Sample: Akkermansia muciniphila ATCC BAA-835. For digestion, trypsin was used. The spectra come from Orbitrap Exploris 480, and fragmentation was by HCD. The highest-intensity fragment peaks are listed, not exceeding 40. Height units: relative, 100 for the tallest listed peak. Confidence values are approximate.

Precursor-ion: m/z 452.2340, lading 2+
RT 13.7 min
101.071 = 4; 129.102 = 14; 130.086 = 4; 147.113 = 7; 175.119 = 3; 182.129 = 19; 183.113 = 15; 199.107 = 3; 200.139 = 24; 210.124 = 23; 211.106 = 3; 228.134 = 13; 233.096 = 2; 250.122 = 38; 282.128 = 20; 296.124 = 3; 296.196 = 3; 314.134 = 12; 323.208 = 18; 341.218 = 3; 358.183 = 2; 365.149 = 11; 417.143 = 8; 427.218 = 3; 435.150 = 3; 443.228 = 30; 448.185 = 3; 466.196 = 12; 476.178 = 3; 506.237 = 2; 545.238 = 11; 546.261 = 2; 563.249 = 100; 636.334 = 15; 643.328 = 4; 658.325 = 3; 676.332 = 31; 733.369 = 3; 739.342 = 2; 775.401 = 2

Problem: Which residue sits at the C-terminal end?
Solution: Lysine [K].

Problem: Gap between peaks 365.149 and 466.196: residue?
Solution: Subtraction gives 101.047, which matches the residue mass of threonine (T) (101.048).

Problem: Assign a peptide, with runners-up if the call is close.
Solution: QVIPTDCK
ID confidence: 0.99

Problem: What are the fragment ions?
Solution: a1 101.071, y1-H2O 129.102, y1-NH3 130.086, y1 147.113, PT internal 199.107, a2 200.139, b2-H2O 210.124, b2-NH3 211.106, b2 228.134, y2-NH3 233.096, y2 250.122, y5++ 282.128, PTD-H2O internal 296.124, PTD internal 314.134, b3-H2O 323.208, b3 341.218, y3 365.149, PTDC internal 417.143, IPTD internal 427.218, p-H2O++ 443.228, y4-H2O 448.185, y4 466.196, y5-H2O 545.238, y5 563.249, b6-H2O 636.334, y6-H2O 658.325, y6 676.332, b7-H2O 739.342, y7 775.401

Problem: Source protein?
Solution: Beta sliding clamp (Amuc_0816, B2UQB4), residues 245 to 252.

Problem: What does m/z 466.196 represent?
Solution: The ion at m/z 466.196 is y4, corresponding to the last 4 residues (TDCK), charge 1+.